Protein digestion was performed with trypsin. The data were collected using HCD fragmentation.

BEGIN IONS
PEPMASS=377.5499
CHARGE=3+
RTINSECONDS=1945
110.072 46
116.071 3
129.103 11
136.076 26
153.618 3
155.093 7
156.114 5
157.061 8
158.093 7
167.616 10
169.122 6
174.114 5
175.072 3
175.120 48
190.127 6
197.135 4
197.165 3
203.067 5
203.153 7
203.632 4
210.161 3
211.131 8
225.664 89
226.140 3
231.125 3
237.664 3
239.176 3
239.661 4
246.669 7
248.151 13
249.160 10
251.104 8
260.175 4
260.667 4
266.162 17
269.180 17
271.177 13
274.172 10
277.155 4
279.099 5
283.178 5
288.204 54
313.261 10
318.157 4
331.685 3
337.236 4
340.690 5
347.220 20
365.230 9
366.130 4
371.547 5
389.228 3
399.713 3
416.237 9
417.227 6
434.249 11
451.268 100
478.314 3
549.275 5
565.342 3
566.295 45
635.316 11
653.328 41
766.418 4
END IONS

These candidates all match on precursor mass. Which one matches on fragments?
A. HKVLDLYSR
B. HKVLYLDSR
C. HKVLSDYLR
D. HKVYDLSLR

C

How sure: 0.99
Matched peaks:
  110.072 imm H
  136.076 imm Y
  158.093 y1-NH3+
  174.114 b3-H2O++
  175.072 internal-SD-CO
  175.120 y1+
  203.067 internal-SD
  226.140 y3++
  239.661 b4++
  248.151 b2-H2O+
  249.160 internal-YL-CO
  251.104 internal-DY-CO
  266.162 b2+
  271.177 y2-NH3+
  274.172 b5-H2O++
  277.155 internal-YL
  279.099 internal-DY
  283.178 b5++
  288.204 y2+
  331.685 b6-H2O++
  337.236 a3+
  340.690 b6++
  347.220 b3-H2O+
  365.230 b3+
  366.130 internal-SDY
  371.547 precursor-H2O+++
  451.268 y3+
  478.314 b4+
  565.342 b5+
  566.295 y4+
  635.316 y5-H2O+
  653.328 y5+
  766.418 y6+